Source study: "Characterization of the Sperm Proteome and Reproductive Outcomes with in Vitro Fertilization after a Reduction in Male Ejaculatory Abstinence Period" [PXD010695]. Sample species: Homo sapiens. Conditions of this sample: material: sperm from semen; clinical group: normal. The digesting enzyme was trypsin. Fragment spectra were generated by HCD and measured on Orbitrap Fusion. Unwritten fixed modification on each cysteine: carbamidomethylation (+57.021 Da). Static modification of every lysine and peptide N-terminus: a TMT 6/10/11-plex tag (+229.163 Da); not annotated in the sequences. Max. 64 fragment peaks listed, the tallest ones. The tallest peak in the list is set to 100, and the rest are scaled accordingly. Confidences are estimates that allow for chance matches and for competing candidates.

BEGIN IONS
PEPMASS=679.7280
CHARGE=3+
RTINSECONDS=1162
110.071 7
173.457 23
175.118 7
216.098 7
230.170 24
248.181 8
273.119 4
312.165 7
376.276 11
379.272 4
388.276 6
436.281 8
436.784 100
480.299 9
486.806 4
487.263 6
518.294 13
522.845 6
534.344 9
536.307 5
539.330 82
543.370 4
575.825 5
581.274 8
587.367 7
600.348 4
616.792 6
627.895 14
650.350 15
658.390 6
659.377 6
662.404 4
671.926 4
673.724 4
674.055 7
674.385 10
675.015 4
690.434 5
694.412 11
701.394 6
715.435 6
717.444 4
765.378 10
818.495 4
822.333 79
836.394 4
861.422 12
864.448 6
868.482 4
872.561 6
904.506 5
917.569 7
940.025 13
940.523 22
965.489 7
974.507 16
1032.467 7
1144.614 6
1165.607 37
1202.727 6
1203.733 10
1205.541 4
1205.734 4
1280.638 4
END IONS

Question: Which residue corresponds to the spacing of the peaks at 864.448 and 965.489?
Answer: Taking the difference yields 101.041, in agreement with threonine (T), residue mass 101.048.

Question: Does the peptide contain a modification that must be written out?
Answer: Yes, the peptide has deamidation on N4.

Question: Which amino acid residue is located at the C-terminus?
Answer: It is lysine (K).

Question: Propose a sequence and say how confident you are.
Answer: GKIN[Deamidated]SITVDNCK - 99%

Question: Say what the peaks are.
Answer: 376.276: y1 | 536.307: y2 | 650.350: y3 | 765.378: y4 | 864.448: y5 | 965.489: y6 | 1165.607: y8 | 1280.638: y9 | 379.272: b3^2+ | 872.561: b4 | 436.784: b4^2+ | 480.299: b5^2+ | 587.367: b7^2+ | 694.412: b9^2+ | 518.294: y2-H2O | 627.895: b8-H2O^2+ | 673.724: precursor-H2O^3+ | 674.055: precursor-NH3^3+ | 230.170: intact tag | 674.385: precursor-NH3^3+ iso1

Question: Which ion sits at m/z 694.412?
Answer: m/z 694.412 represents b9^2+, namely the first 9 residues (GKINSITVD), charge 2+.

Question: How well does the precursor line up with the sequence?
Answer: Calculation gives m/z 679.7254, hence an error of +3.8 ppm.